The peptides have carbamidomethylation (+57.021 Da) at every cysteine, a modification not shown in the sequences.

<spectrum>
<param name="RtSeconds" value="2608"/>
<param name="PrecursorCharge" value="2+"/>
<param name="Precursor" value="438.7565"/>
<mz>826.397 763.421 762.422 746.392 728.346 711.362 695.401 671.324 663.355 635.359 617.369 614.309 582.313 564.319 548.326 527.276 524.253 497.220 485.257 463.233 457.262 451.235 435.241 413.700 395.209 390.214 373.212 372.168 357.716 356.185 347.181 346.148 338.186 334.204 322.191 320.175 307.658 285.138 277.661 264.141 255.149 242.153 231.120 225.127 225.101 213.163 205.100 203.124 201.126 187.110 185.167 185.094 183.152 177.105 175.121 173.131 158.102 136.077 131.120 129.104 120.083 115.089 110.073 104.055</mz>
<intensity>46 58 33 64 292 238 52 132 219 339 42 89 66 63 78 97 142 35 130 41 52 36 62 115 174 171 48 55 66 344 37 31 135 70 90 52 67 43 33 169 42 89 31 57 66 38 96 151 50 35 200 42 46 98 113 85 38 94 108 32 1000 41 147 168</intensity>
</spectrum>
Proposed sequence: LQAIEFR
Confidence: high
Calculated mass: 875.4865 Da; Mass error: +13.6 ppm; Backbone bonds with an ion: 6 of 6; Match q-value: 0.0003; From protein: Tetratricopeptide repeat protein (RAK27_09445, A0AAW9K5D1); Location: 6-12
Ion assignments: {"Imm-F": 120.083, "y_1": 175.121, "b_2-NH3": 225.127, "b_2": 242.153, "y_2": 322.191, "y_6-H2O++": 373.212, "y_3": 451.235, "y_4": 564.319, "y_5": 635.359, "y_6-NH3": 746.392, "y_6": 763.421}
Probable co-eluting peptide: LSHFPIMVDPSHGTGR (4+, m/z 438.48): b_2 201.126, b_3 338.186, y_4 390.214, b_4 485.257, y_5 527.276, b_5 582.313, y_6 614.309, b_6 695.401, y_7 711.362

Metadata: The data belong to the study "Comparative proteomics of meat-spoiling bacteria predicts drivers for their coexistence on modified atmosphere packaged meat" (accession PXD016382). Sample details: material: bacterial cells; medium: meat simulation medium; time: exponential growth phase. Proteins were digested with trypsin. Note that the data were acquired on Q Exactive HF-X with HCD fragmentation.